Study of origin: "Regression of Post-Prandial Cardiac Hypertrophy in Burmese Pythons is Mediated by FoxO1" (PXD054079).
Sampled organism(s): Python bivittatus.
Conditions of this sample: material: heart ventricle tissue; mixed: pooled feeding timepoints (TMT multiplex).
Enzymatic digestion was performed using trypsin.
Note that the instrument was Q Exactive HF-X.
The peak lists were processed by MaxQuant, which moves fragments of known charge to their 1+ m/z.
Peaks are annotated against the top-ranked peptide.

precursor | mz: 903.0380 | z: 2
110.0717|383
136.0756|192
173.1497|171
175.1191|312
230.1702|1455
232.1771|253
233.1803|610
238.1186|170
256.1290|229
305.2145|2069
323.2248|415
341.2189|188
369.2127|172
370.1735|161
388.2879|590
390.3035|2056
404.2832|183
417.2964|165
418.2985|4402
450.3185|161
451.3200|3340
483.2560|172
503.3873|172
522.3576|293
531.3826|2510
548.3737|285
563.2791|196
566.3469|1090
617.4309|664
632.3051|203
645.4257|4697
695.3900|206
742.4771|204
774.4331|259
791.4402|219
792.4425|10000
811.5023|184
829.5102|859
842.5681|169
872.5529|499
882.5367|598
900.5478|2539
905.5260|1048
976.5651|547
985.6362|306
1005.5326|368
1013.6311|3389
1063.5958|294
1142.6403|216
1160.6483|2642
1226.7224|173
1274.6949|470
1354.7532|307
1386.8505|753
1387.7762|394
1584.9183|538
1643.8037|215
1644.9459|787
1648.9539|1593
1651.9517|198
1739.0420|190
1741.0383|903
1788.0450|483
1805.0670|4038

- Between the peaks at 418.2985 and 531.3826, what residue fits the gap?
  Gap: 113.0841 | Match: leucine or isoleucine (L/I) | Residue mass: 113.0841

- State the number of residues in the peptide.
  The peptide is 11 residues long.

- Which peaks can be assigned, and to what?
  451.3200 (y1), 566.3469 (y2), 695.3900 (y3), 792.4425 (y4), 905.5260 (y5), 976.5651 (y6), 1063.5958 (y7), 1160.6483 (y8), 1274.6949 (y9), 1387.7762 (y10), 418.2985 (b1), 531.3826 (b2), 645.4257 (b3), 742.4771 (b4), 829.5102 (b5), 900.5478 (b6), 1013.6311 (b7), 1354.7532 (b10), 774.4331 (y4-H2O), 1142.6403 (y8-H2O), 811.5023 (b5-H2O), 882.5367 (b6-H2O), 390.3035 (a1), 503.3873 (a2), 617.4309 (a3), 872.5529 (a6), 985.6362 (a7), 1805.0670 (precursor), 238.1186 (PSA-H2O internal), 256.1290 (PSA internal), 369.2127 (PSAI internal), 370.1735 (NPSA internal), 305.2145 (tag ion)

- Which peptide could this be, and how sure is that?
  (+304.21)-ILNPSAIPEDK(+304.21)
Confidence: 99%

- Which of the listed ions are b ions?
  b1, b2, b3, b4, b5, b6, b7 and b10.